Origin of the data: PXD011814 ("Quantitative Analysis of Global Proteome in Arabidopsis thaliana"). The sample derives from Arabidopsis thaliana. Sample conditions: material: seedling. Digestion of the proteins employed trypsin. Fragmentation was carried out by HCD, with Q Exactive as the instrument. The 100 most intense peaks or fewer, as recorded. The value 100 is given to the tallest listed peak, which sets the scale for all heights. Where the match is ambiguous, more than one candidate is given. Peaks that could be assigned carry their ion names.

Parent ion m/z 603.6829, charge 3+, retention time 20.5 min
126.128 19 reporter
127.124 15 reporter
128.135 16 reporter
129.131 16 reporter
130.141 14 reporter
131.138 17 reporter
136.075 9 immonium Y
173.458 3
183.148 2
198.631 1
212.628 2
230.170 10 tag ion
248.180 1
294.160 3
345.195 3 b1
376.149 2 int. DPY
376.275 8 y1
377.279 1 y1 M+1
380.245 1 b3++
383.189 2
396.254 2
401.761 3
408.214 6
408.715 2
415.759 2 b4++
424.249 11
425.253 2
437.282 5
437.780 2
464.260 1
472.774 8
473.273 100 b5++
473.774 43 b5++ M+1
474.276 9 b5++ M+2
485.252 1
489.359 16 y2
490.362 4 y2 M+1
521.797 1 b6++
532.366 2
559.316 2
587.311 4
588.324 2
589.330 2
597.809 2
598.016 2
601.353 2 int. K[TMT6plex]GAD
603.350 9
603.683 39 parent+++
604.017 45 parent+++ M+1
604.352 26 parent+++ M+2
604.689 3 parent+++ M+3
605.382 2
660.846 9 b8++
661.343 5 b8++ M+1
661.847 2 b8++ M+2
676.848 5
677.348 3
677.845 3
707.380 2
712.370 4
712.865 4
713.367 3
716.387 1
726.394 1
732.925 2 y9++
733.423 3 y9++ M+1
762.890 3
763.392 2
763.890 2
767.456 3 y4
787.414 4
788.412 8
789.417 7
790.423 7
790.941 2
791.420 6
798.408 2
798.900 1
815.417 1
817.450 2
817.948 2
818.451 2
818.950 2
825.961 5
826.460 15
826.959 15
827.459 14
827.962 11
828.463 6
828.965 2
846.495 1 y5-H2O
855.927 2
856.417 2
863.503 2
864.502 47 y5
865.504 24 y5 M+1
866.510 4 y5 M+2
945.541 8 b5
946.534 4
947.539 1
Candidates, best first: {"[TMT6plex]-DK[TMT6plex]GADPYDLK[TMT6plex]": "almost certain, 99%"}
Modified residues: a TMT 6/10/11-plex tag on the N-terminus, a TMT 6/10/11-plex tag on K2 and a TMT 6/10/11-plex tag on K10
Formula: C73[13C]12H136N15[15N]3O24
Mass error: -1.1 ppm
Intensity explained: 69%
Backbone bonds with an ion: 7 of 9